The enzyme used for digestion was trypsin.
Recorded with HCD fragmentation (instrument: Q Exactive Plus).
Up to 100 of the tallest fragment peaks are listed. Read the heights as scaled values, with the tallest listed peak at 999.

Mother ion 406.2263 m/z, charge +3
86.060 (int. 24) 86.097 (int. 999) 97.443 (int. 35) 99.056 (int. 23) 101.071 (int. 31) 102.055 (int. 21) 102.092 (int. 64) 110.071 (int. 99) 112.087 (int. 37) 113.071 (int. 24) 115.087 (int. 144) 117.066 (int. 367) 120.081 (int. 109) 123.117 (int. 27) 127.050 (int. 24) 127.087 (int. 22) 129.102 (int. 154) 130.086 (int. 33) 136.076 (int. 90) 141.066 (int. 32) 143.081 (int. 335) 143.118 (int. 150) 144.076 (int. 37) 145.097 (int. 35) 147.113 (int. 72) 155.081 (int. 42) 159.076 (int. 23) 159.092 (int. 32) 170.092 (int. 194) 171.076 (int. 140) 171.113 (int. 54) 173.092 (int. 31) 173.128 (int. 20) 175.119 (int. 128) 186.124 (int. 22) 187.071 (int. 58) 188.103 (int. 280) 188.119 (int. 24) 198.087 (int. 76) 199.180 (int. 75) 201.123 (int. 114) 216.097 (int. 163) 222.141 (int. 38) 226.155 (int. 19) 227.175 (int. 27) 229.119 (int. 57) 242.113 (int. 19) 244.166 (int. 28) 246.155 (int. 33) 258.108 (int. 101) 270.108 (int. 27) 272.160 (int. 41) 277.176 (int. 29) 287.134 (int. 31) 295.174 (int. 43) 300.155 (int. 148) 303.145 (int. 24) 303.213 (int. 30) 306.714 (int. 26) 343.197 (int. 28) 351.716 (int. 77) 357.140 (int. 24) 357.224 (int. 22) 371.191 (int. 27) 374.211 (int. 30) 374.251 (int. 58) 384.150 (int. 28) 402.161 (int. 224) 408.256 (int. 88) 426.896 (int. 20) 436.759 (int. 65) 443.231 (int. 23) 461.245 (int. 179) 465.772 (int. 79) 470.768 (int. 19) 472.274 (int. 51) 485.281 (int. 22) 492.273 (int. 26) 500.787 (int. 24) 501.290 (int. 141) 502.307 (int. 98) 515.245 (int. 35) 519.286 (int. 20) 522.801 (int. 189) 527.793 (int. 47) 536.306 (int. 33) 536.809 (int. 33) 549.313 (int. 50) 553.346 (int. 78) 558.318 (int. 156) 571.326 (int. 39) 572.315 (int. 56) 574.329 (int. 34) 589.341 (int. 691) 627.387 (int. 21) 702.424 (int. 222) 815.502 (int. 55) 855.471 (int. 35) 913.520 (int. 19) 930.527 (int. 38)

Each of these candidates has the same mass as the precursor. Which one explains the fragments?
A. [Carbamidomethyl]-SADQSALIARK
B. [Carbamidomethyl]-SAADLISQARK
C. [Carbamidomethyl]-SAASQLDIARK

Answer: B

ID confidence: 85%
Peak labels: y1 at 147.113, y2 at 303.213, y3 at 374.251, y4 at 502.307, y5 at 589.341, y5(2+) at 295.174, y6 at 702.424, y6(2+) at 351.716, y7 at 815.502, y7(2+) at 408.256, y8 at 930.527, y8(2+) at 465.772, y9(2+) at 501.290, y10(2+) at 536.809, b2 at 216.097, b3 at 287.134, b4 at 402.161, b5 at 515.245, y1-H2O at 129.102, y1-NH3 at 130.086, y3-NH3 at 357.224, y4-NH3 at 485.281, y5-H2O at 571.326, y5-NH3 at 572.315, b2-H2O at 198.087, b4-H2O at 384.150, a1 at 117.066, a2 at 188.103, AA-CO internal at 115.087, AA internal at 143.081, AD-CO internal at 159.076, IS-CO internal at 173.128, AD internal at 187.071, LI-CO internal at 199.180, IS internal at 201.123, LI internal at 227.175, DL internal at 229.119, AAD internal at 258.108, ADL internal at 300.155, AADL internal at 371.191, Imm-L/I at 86.097, Imm-Q at 101.071, Imm-R-NH3 at 112.087